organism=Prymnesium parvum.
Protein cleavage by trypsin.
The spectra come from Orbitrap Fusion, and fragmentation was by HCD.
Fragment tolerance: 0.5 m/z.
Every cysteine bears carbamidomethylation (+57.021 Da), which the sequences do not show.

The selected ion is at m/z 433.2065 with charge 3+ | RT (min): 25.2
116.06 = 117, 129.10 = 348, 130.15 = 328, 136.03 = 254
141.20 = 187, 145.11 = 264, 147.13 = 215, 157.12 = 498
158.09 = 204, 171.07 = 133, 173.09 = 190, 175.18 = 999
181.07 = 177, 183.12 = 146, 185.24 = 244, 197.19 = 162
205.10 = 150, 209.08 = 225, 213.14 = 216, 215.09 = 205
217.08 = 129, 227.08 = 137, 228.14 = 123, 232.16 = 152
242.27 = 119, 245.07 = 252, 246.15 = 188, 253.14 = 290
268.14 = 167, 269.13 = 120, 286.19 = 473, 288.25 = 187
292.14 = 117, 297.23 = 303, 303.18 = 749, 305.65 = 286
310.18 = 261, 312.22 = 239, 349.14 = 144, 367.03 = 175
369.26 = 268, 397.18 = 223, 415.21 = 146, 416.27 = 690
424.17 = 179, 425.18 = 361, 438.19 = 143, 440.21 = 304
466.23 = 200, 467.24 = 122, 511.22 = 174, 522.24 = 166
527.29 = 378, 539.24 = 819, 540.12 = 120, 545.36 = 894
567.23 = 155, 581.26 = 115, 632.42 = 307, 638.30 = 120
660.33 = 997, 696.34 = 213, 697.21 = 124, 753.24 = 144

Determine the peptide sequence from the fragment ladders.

Precursor m/z 433.2065, charge 3+, neutral mass 1296.598 Da.

In the y series, reading runs from the C-terminus and begins at water plus a proton (19.018):
y1 175.18: +156.16 = R
y2 303.18: +128.00 = K/Q
y3 416.27: +113.09 = L/I
y4 545.36: +129.09 = E
y5 660.33: +114.97 = D
Mass difference, last y ion to MH+: 637.27 = a stretch of undetermined residues

b ions: N-terminus first, starting mass one proton (1.007):
b2 173.09: +172.08 = a mass that would fit A + T, or D + G
b3 310.18: +137.09 = H
b4 425.18: +115.00 = D
b5 539.24: +114.06 = N
b6 638.30: +99.06 = V
b7 753.24: +114.94 = D

These singly charged ions give only part of the sequence: <172.08>HDNVDEL(K/Q)R. Each L may be isoleucine.

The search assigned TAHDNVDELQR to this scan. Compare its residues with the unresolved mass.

172.08: TA, 172.085 by calculation
The peptide's calculated mass is 1296.606 Da.

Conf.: almost certain, 99%
Assigned peaks:
* 175.18 = y1
* 660.33 = y5
* 545.36 = y4
* 539.24 = b5
* 303.18 = y2
* 416.27 = y3
* 157.12 = y1-H2O
* 286.19 = y2-NH3
* 425.18 = b4
* 145.11 = a2
* 310.18 = b3
* 397.18 = a4
* 213.14 = b4²⁺
* 173.09 = b2
* 753.24 = b7
* 638.30 = b6
* 540.12 = b5+i
* 292.14 = b3-H2O